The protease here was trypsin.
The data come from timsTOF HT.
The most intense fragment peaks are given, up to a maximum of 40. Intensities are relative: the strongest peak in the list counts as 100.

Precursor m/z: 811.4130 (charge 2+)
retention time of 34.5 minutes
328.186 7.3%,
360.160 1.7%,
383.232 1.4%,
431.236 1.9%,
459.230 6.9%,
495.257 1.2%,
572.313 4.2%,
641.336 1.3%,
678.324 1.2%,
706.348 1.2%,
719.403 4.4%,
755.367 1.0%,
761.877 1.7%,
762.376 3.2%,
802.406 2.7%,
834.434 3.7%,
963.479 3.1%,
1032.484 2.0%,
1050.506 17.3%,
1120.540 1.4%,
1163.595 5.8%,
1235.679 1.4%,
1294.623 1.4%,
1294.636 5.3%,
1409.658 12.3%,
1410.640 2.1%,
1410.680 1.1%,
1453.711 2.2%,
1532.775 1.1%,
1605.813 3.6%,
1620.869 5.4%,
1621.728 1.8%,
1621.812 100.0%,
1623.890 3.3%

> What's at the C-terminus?
K (lysine).

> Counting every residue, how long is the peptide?
It has 14 residues.

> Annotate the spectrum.
719.403 (y6), 834.434 (y7), 963.479 (y8), 1050.506 (y9), 1163.595 (y10), 1294.636 (y11), 1409.658 (y12), 761.877 (y13^2), 328.186 (b3), 459.230 (b4), 572.313 (b5), 1032.484 (y9-H2O), 641.336 (b6-H2O), 431.236 (a4), 802.406 (precursor-H2O^2), 1621.812 (precursor), 360.160 (internal-IDM), 762.376 (y13^2 13C)

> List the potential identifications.
VIDMISEDTSLRDK
Reliability: 99%
Other candidates: nothing close

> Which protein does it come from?
2-amino-3-ketobutyrate coenzyme A ligase (kbl, A0A3M7L751), residues 288 to 301.

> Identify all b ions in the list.
b3, b4 and b5.